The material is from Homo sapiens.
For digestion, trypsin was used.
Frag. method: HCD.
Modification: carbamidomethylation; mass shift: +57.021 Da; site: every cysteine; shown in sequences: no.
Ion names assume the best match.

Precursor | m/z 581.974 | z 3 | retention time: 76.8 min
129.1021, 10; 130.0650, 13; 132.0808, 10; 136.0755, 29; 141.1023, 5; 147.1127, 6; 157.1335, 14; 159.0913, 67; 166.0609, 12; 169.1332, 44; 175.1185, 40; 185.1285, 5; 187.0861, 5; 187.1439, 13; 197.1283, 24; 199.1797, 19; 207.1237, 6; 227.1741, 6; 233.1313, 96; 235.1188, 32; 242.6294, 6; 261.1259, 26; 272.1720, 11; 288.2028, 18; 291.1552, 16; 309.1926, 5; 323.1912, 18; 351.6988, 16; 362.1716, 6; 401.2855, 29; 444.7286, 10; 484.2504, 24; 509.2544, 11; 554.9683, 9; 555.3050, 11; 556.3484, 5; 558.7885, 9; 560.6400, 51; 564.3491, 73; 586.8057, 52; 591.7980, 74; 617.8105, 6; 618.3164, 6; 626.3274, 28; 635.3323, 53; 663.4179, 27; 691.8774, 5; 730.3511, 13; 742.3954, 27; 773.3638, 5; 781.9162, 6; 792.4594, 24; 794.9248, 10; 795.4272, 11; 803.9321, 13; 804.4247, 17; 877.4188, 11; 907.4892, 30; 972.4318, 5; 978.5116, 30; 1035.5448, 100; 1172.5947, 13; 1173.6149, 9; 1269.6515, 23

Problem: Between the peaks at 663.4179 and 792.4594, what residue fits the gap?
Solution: The residue mass of glutamate (E) is 129.0426, which matches the gap of 129.0415.

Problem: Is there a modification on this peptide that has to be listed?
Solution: Yes, it has oxidation on M1.

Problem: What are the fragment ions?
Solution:
175.1185 y1 +R
288.2028 y2 +L
401.2855 y3 +I
564.3491 y4 +Y
663.4179 y5 +V
792.4594 y6 +E
907.4892 y7 +D
1035.5448 y9 +GA
1172.5947 y10 +H
586.8057 y10^2
1269.6515 y11 +P
635.3323 y11^2
691.8774 y12^2 +L
742.3954 y13^2 +T
261.1259 b2 +M[Oxidation]L
362.1716 b3 +T
626.3274 y11-18^2
197.1283 b2-64
233.1313 a2
560.6400 precursor-64^3
199.1797 internal-IL-28
207.1237 internal-PH-28
227.1741 internal-IL
235.1188 internal-PH
136.0755 imm(Y)

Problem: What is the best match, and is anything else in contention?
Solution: M[Oxidation]LTLPHGADEVYILR
Reliability: 0.99